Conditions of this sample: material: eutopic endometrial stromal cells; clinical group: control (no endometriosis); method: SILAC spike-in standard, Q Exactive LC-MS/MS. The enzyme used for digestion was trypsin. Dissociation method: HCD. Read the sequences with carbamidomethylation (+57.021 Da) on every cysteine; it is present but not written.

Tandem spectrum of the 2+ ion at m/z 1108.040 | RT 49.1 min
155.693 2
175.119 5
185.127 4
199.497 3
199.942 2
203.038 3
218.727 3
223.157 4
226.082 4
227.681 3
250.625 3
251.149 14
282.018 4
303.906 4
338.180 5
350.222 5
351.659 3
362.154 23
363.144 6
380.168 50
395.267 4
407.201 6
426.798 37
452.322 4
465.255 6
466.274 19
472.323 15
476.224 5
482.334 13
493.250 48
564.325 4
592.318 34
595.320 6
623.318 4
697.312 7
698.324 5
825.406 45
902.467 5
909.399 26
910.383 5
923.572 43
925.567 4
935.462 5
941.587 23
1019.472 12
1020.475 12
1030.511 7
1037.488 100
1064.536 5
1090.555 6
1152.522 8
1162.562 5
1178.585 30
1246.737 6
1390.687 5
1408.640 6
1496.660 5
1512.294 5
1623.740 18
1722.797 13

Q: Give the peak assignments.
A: 223.16 int(HL-CO) | 226.08 b2-NH3 | 251.15 int(HL) | 362.15 b3-H2O | 363.14 b3-NH3 | 380.17 b3 | 465.26 a4 | 466.27 y3 | 476.22 b4-NH3 | 493.25 b4 | 564.33 a5 | 592.32 b5 | 595.32 y4 | 825.41 y6 | 935.46 b8 | 1019.47 y8-H2O | 1020.48 y8-NH3 | 1037.49 y8 | 1152.52 y9 | 1178.59 b10 | 1390.69 b12 | 1623.74 y13 | 1722.80 y14

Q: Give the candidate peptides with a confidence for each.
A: NQHLVSQQKDPDTEEYRK
P(correct): 99%

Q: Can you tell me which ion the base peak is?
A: The identity of the m/z 1037.488 peak is y8: the last 8 residues (PDTEEYRK), charge 1+.